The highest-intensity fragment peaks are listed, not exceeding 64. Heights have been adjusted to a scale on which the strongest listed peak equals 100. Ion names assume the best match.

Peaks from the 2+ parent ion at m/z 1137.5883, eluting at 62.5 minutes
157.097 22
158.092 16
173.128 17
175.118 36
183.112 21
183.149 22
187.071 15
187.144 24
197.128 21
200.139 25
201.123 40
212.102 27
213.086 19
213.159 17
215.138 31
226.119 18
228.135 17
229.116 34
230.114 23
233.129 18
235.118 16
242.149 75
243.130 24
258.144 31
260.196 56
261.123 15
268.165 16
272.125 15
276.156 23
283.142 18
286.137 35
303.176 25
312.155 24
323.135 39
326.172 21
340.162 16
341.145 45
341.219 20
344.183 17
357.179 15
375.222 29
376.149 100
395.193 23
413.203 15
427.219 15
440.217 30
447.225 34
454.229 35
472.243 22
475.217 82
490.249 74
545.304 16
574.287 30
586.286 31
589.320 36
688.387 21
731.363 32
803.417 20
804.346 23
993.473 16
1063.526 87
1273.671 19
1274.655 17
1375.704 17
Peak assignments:
- internal PYD, 376.149
- y9, 1063.526
- internal PYDV, 475.217
- y4, 490.249
- y2, 260.196
- a2, 201.123
- y5, 589.320
- b3, 286.137
- b2, 229.116
- a3, 258.144
- internal PIPYD, 586.286
- internal PYDVV, 574.287
- b5-18, 440.217
- y3, 375.222
- internal GAT-18, 212.102
- internal GAT, 230.114
- y4-18, 472.243
- y6, 688.387
- internal TLE-18, 326.172
- y7, 803.417
- y11, 1273.671
- internal TLE, 344.183
- b4, 357.179
Rank 1: VEGATLETVTPIPYDVVN(+0.98)DLK
ID confidence: 99%
Mods: deamidation on N18
Formula: C102H164N22O36
Monoisotopic mass: 2273.1679 Da
Mass error: -2.6 ppm
Explained intensity: 48%
Cleavages seen: 11 of 20
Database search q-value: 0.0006

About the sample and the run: Protease used: trypsin. The method of fragmentation was HCD.